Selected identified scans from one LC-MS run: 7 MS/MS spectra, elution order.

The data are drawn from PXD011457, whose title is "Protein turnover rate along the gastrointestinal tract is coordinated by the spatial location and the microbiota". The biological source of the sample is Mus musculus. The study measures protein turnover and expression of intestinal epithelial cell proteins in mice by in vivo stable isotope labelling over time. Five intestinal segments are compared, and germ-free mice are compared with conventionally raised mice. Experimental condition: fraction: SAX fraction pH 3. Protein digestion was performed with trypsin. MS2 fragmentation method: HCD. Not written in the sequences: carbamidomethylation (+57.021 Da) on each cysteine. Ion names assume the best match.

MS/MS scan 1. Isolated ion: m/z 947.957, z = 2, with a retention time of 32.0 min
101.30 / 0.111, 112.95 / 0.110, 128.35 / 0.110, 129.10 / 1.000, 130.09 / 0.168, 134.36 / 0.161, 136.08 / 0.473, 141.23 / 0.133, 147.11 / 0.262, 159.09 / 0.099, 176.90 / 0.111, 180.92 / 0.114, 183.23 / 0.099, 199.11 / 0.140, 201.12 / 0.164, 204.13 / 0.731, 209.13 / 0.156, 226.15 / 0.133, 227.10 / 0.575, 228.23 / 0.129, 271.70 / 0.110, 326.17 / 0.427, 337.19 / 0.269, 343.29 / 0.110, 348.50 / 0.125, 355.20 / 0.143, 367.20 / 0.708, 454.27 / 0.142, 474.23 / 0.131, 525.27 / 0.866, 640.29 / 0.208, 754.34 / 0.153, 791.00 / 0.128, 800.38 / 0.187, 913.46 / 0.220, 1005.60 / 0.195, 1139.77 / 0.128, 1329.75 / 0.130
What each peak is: 129.10 (y1-18); 130.09 (y1-17); 136.08 (immonium Y); 147.11 (y1); 199.11 (internal PE-28); 204.13 (y2); 209.13 (b2-17); 226.15 (b2); 227.10 (internal PE); 326.17 (internal PEV); 337.19 (b3-18); 355.20 (b3); 367.20 (y3); 454.27 (b4); 525.27 (y5); 640.29 (y6); 754.34 (y7); 800.38 (b8); 913.46 (b9)
Call: KPEVSGSDILDNN(deam)GTYGK
Estimated confidence: 0.90
Other candidates: -
Calculated mass: 1893.8956 Da | Backbone bonds with an ion: 11 of 17

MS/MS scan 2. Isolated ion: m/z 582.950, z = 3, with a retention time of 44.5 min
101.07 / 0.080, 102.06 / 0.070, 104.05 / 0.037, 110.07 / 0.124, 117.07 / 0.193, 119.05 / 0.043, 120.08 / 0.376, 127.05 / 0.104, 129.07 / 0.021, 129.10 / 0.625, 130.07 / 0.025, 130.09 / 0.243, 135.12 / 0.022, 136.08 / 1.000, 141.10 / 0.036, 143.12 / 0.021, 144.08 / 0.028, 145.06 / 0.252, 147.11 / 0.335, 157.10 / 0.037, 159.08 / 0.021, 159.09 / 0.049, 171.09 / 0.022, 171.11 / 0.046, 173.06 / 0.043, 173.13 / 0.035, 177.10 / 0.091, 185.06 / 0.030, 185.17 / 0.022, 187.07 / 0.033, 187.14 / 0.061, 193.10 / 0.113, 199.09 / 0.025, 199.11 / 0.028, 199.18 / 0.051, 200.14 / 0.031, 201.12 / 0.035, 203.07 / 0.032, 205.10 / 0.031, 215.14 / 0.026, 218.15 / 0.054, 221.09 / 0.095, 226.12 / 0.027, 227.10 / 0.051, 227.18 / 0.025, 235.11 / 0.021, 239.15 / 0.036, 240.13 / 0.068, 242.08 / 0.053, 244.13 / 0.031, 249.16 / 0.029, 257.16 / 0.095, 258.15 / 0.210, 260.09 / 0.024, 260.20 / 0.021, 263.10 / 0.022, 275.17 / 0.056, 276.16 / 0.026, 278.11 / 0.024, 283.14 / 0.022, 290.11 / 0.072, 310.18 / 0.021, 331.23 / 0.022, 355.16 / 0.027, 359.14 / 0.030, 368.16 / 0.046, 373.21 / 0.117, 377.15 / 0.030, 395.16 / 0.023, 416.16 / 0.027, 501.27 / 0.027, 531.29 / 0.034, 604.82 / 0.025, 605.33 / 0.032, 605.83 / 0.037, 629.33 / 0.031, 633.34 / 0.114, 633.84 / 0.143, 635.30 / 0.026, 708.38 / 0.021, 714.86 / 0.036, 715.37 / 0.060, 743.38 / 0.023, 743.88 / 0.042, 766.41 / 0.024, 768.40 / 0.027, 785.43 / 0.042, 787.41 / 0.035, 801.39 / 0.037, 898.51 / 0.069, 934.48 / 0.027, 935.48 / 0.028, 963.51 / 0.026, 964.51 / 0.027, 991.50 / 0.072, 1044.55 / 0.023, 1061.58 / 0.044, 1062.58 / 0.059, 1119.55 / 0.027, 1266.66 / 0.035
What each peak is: 101.07 (immonium Q); 102.06 (immonium E); 117.07 (a2); 120.08 (immonium F); 127.05 (b2-18); 129.07 (internal AG); 129.10 (y1-18); 130.09 (y1-17); 136.08 (immonium Y); 145.06 (b2); 147.11 (y1); 173.06 (internal N(deam)G); 177.10 (internal GF-28); 185.06 (internal SN(deam)-18); 193.10 (internal GY-28); 199.11 (internal PE-28); 203.07 (internal SN(deam)); 205.10 (internal GF); 221.09 (internal GY); 226.12 (internal AGP); 227.10 (internal PE); 242.08 (b3-18); 257.16 (y2-18); 258.15 (y2-17); 260.09 (b3); 275.17 (y2); 278.11 (internal GYG); 355.16 (internal PEQ); 368.16 (internal YGF); 501.27 (y4); 531.29 (y9^2); 604.82 (y10^2); 605.33 (y10^2+i); 605.83 (y10^2+2i); 629.33 (y6); 633.34 (y11^2); 633.84 (y11^2+i); 714.86 (y12^2); 715.37 (y12^2+i); 743.38 (y13^2); 743.88 (y13^2+i); 768.40 (y7-17); 785.43 (y7); 898.51 (y8); 1044.55 (y9-17); 1061.58 (y9); 1062.58 (y9+i)
Call: GSN(deam)GYGFYLRAGPEQK as its M+2 isotope
Estimated confidence: 0.90
Other candidates: -
Calculated mass: 1743.8216 Da | Backbone bonds with an ion: 12 of 15

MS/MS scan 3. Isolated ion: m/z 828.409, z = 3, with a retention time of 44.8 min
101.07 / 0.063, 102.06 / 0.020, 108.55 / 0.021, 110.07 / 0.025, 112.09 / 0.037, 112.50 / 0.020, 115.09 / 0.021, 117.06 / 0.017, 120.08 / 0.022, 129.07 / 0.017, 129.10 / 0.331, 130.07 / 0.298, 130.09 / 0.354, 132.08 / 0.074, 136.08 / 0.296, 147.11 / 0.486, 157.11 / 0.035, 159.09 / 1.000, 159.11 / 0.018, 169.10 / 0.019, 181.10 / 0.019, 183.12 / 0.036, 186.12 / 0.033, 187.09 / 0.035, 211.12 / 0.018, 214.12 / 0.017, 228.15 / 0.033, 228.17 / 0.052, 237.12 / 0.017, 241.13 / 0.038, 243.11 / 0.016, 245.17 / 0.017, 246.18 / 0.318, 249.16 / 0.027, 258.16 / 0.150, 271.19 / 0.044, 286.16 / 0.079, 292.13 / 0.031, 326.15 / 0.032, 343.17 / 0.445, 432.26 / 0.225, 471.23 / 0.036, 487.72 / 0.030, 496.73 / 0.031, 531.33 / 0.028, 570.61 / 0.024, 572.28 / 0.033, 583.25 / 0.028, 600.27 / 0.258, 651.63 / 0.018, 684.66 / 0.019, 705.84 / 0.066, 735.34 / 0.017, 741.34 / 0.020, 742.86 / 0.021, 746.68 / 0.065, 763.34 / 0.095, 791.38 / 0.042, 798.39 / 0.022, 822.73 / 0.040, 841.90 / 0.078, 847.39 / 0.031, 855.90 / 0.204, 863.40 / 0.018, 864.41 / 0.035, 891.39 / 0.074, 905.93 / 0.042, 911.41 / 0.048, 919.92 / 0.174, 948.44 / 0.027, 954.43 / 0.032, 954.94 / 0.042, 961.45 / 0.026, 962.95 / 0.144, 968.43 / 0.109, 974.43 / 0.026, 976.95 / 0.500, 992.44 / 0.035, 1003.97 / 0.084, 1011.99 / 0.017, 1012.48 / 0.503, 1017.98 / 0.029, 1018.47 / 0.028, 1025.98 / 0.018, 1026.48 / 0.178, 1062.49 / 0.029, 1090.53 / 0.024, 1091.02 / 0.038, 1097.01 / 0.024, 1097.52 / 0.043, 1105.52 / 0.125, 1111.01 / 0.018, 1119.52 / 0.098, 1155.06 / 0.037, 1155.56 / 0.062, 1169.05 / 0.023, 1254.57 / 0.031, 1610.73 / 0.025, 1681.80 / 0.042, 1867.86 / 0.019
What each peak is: 101.07 (immonium Q); 102.06 (immonium E); 112.09 (immonium R-17); 129.07 (internal GA); 129.10 (y1-18); 130.09 (y1-17); 136.08 (immonium Y); 147.11 (y1); 159.09 (immonium W); 186.12 (internal NV-28); 211.12 (b2-17); 214.12 (internal NV); 228.15 (b2); 228.17 (y2-18); 243.11 (internal QN); 246.18 (y2); 258.16 (internal VW-28); 286.16 (internal VW); 292.13 (b6-17^2); 326.15 (b3-17); 343.17 (b3); 432.26 (y3); 471.23 (b5); 487.72 (b9-18^2); 496.73 (b9^2); 531.33 (y4); 572.28 (a6); 583.25 (b6-17); 600.27 (b6); 705.84 (b12^2); 735.34 (a7); 763.34 (b7); 791.38 (b14^2); 822.73 (precursor-17^3); 847.39 (b15-17^2); 855.90 (b15^2); 863.40 (a8); 891.39 (b8); 911.41 (b16-17^2); 919.92 (b16^2); 968.43 (b17-17^2); 974.43 (b9-18); 976.95 (b17^2); 992.44 (b9); 1026.48 (b18^2); 1111.01 (b19-17^2); 1119.52 (b19^2); 1155.06 (y20-18^2); 1155.56 (y20-18^2+i); 1169.05 (b20^2); 1254.57 (b11)
Call: RAN(deam)GAEYQTYVRGNEQNVWVK
Estimated confidence: 0.99
Other candidates: -
Calculated mass: 2482.1989 Da | Backbone bonds with an ion: 16 of 20

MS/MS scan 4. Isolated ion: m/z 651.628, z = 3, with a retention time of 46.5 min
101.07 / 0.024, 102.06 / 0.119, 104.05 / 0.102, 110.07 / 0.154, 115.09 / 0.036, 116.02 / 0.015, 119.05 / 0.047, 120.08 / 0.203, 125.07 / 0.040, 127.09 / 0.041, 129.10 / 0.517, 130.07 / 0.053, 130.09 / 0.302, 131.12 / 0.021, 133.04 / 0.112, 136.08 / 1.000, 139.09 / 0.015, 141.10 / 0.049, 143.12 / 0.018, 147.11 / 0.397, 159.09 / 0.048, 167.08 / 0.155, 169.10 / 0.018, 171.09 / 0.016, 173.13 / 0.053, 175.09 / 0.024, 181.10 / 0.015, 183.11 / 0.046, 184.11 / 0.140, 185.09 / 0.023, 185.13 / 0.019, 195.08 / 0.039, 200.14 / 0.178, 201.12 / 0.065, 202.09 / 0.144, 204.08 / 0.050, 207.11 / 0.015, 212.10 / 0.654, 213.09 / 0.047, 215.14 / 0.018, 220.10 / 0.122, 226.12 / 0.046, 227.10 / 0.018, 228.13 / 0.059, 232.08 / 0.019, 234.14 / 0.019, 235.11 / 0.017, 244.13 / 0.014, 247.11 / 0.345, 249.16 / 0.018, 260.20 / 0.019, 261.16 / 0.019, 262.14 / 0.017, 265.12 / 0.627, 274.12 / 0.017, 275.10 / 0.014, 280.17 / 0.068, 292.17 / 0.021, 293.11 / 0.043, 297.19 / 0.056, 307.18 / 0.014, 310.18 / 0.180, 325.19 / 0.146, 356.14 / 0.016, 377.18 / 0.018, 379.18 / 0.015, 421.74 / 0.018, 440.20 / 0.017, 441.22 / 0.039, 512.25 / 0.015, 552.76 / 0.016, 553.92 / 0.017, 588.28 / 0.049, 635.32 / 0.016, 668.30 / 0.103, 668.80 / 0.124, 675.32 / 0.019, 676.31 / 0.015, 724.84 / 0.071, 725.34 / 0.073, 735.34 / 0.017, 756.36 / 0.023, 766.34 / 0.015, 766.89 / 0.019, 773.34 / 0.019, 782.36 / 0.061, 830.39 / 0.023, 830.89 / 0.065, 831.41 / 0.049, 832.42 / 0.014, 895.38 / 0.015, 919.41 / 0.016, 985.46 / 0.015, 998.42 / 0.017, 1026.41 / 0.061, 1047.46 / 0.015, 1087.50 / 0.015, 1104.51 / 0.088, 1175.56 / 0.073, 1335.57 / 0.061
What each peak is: 102.06 (a1); 104.05 (immonium M); 129.10 (y1-18); 130.09 (y1-17); 133.04 (immonium C(cam)); 136.08 (immonium Y); 147.11 (y1); 184.11 (internal PN-28); 200.14 (internal NI-28); 204.08 (internal CA-28); 207.11 (internal YA-28); 212.10 (internal PN); 228.13 (internal NI); 232.08 (internal CA); 235.11 (internal YA); 265.12 (a2); 274.12 (internal IC); 275.10 (b2-18); 292.17 (y2-18); 293.11 (b2); 310.18 (y2); 325.19 (internal PNI); 441.22 (y3); 512.25 (y4); 552.76 (y9^2); 553.92 (y14^3); 588.28 (y10^2); 668.30 (y11^2); 668.80 (y11^2+i); 675.32 (y5); 724.84 (y12^2); 725.34 (y12^2+i); 773.34 (y13-17^2); 830.39 (y14^2); 830.89 (y14^2+i); 1104.51 (y9); 1175.56 (y10); 1335.57 (y11)
Call: EYPNICAGTDRYAMYK as its M+1 isotope
Estimated confidence: 0.90
Other candidates: EYPN(deam)ICAGTDRYAMYK (0.05)
A deamidated peptide is hard to tell from a heavier isotope of the unmodified one.
Calculated mass: 1950.8604 Da | Backbone bonds with an ion: 10 of 15

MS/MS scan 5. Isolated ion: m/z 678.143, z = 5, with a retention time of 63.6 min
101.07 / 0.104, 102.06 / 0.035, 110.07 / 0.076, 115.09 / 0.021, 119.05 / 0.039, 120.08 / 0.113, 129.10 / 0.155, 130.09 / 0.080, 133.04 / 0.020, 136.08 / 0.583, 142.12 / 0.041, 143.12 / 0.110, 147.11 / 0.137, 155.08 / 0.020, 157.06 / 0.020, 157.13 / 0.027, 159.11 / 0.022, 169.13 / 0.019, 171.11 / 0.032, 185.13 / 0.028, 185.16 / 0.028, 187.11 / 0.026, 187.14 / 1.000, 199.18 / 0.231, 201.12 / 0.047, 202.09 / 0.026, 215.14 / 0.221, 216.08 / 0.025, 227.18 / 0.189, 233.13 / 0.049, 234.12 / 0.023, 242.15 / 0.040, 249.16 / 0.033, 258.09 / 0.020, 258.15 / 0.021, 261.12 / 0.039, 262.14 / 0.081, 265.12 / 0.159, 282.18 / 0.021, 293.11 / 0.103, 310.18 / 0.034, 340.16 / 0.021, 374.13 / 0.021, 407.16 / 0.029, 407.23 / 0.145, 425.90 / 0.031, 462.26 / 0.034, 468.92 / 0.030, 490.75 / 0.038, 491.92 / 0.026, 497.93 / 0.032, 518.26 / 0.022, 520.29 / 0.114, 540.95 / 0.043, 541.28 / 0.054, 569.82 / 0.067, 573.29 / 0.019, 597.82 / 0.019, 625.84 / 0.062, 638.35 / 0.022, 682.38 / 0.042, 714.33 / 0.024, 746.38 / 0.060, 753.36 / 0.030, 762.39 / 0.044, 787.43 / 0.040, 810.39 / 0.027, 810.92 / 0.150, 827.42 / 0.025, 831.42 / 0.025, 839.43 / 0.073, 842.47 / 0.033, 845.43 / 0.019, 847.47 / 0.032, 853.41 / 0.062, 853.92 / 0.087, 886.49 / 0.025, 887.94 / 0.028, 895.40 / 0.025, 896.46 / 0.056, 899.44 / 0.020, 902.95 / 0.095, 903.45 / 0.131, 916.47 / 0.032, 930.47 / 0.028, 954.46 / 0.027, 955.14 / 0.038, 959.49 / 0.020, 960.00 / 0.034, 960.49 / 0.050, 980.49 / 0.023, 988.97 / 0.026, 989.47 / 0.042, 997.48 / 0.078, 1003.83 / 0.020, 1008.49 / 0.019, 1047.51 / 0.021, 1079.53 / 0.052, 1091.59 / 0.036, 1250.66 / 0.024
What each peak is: 101.07 (immonium Q); 102.06 (immonium E); 120.08 (immonium F); 129.10 (y1-18); 130.09 (y1-17); 133.04 (immonium C(cam)); 136.08 (immonium Y); 143.12 (internal GL-28); 147.11 (y1); 155.08 (internal GP); 157.13 (internal LA-28); 159.11 (internal VS-28); 171.11 (internal GL); 185.13 (internal LA); 187.11 (internal VS); 187.14 (a2); 215.14 (b2); 233.13 (internal PY-28); 242.15 (internal GLA); 258.09 (internal PC); 258.15 (internal AVS); 261.12 (internal PY); 265.12 (internal YE-28); 293.11 (internal YE); 310.18 (y2); 340.16 (internal PNQ); 374.13 (internal SDNG); 407.16 (internal YEN); 407.23 (y3); 518.26 (y4-17); 540.95 (y13^3); 541.28 (y13^3+i); 625.84 (y10^2); 682.38 (y11^2); 746.38 (y6); 762.39 (y12^2); 810.92 (y13^2); 839.43 (y14^2); 887.94 (y15-17^2); 896.46 (y15^2); 960.49 (y25^3); 988.97 (y17-17^2); 989.47 (y17-17^2+i); 997.48 (y17^2); 1250.66 (y10)
Call: TLYENFQRGLAVSDNGPCLGYRKPNQPYK as its M+1 isotope
Estimated confidence: 0.85
Other candidates: -
Calculated mass: 3384.6673 Da | Backbone bonds with an ion: 13 of 28

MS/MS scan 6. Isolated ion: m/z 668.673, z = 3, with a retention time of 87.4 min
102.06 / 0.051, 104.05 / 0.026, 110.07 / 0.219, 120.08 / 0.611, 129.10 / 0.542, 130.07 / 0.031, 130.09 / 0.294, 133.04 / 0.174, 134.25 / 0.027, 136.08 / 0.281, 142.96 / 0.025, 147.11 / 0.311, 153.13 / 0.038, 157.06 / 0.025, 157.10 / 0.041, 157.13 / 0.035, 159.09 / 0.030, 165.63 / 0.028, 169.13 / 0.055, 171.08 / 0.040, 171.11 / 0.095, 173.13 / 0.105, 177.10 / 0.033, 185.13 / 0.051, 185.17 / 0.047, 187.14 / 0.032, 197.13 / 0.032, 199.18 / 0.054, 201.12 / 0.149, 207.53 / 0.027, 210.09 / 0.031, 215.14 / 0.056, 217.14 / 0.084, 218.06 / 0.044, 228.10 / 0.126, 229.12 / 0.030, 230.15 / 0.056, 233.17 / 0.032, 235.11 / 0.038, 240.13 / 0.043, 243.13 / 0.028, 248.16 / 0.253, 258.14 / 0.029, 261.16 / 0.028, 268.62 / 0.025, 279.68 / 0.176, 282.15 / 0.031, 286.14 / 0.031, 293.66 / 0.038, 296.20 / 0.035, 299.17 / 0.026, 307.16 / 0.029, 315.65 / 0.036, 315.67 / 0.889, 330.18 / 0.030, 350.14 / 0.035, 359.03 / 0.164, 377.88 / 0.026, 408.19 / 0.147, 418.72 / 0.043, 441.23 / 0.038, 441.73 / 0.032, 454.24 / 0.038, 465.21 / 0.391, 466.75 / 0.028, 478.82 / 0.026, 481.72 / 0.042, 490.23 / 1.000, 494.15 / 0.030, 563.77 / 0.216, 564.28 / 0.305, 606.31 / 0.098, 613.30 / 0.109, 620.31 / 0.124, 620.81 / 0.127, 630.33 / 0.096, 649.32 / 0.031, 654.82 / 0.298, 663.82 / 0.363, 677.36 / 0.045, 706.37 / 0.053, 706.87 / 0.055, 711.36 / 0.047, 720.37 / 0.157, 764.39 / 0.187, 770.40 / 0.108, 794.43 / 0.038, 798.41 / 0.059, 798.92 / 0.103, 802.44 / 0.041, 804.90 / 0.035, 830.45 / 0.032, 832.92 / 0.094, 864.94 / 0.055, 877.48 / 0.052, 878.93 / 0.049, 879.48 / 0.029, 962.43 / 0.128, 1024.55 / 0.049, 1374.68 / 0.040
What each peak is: 120.08 (immonium F); 129.10 (y1-18); 130.09 (y1-17); 133.04 (immonium C(cam)); 147.11 (y1); 157.10 (internal VG); 173.13 (internal LS-28); 201.12 (internal LS); 218.06 (internal GC); 230.15 (y2-18); 233.17 (internal FL-28); 235.11 (internal FS); 248.16 (y2); 261.16 (internal FL); 307.16 (b5-17^2); 315.67 (b5^2); 330.18 (y6-18^2); 350.14 (internal DFS); 408.19 (y3); 465.21 (y4); 481.72 (b8-17^2); 490.23 (b8^2); 563.77 (b9^2); 564.28 (y5); 613.30 (b5-17); 620.31 (b10^2); 620.81 (b10^2+i); 630.33 (b5); 654.82 (b11-18^2); 663.82 (b11^2); 677.36 (y6); 711.36 (b12-18^2); 720.37 (b12^2); 764.39 (y7); 798.41 (b14^2); 798.92 (b14^2+i); 877.48 (y8); 962.43 (b8-17); 1024.55 (y9)
Call: RRTTDFSDFLSIVGCTK as its M+1 isotope
Estimated confidence: 0.99
Other candidates: -
Calculated mass: 2001.9942 Da | Backbone bonds with an ion: 10 of 16

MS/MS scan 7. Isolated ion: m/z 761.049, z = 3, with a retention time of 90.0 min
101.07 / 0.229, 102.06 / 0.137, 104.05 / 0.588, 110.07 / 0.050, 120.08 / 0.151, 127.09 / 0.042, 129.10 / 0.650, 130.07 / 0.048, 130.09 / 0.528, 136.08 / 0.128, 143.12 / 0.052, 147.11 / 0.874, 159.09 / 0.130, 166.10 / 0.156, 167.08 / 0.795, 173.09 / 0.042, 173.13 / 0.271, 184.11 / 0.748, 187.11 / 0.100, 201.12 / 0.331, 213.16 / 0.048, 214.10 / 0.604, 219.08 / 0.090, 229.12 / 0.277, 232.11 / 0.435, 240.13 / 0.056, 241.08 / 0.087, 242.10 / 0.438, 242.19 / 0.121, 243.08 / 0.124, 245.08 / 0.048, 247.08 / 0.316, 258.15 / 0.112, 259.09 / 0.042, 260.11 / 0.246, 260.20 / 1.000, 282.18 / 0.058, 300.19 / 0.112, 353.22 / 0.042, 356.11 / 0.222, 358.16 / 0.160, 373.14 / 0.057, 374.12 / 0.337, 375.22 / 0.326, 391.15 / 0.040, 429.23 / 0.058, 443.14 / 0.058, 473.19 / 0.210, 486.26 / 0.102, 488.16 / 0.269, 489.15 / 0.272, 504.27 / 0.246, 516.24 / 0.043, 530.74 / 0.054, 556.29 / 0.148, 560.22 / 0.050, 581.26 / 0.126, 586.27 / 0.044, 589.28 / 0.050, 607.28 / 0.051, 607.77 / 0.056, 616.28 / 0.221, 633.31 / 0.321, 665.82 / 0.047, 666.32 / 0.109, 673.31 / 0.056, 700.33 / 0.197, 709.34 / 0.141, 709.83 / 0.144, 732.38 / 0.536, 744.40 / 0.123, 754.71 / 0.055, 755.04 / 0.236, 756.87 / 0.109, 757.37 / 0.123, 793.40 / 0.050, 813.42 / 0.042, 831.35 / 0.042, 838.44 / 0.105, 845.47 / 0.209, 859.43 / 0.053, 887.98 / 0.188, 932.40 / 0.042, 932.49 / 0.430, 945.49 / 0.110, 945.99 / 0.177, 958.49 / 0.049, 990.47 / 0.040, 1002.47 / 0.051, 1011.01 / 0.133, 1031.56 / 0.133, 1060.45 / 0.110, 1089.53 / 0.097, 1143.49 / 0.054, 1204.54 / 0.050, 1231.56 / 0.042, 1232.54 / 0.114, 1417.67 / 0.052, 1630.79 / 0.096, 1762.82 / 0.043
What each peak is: 101.07 (a1); 102.06 (immonium E); 104.05 (immonium M); 129.10 (y1-18); 130.09 (y1-17); 147.11 (y1); 173.09 (internal TA); 173.13 (internal SI-28); 187.11 (internal VS); 201.12 (internal SI); 213.16 (internal IV); 219.08 (internal MD-28); 229.12 (internal VE); 232.11 (a2); 240.13 (internal AVS-18); 241.08 (internal EE-18); 242.10 (b2-18); 242.19 (y2-18); 243.08 (b2-17); 245.08 (internal ED); 247.08 (internal MD); 258.15 (internal AVS); 259.09 (internal EE); 260.11 (b2); 260.20 (y2); 282.18 (internal VSI-18); 300.19 (internal VSI); 358.16 (internal VEE); 373.14 (b3-18); 374.12 (b3-17); 375.22 (y3); 391.15 (b3); 429.23 (internal SIVE); 473.19 (internal VEED); 486.26 (y4-18); 488.16 (b4-18); 489.15 (b4-17); 504.27 (y4); 581.26 (b10-17^2); 616.28 (y5-17); 633.31 (y5); 665.82 (b12-18^2); 666.32 (b12-18^2+i); 709.34 (b13-18^2); 709.83 (b13-18^2+i); 732.38 (y6); 754.71 (precursor-18^3); 755.04 (precursor-17^3); 831.35 (b7-17); 838.44 (y15^2); 845.47 (y7); 887.98 (y16^2); 932.40 (b8-17); 932.49 (y8); 945.49 (y17^2); 945.99 (y17^2+i); 1011.01 (y18^2); 1031.56 (y9); 1060.45 (b9-17); 1231.56 (b11-18); 1232.54 (b11-17); 1417.67 (b13-18); 1630.79 (b15-17)
Call: QMMDVSRTQTAVSIVEEDLK as its M+1 isotope
Estimated confidence: 0.99
Other candidates: -
Calculated mass: 2279.1137 Da | Backbone bonds with an ion: 13 of 19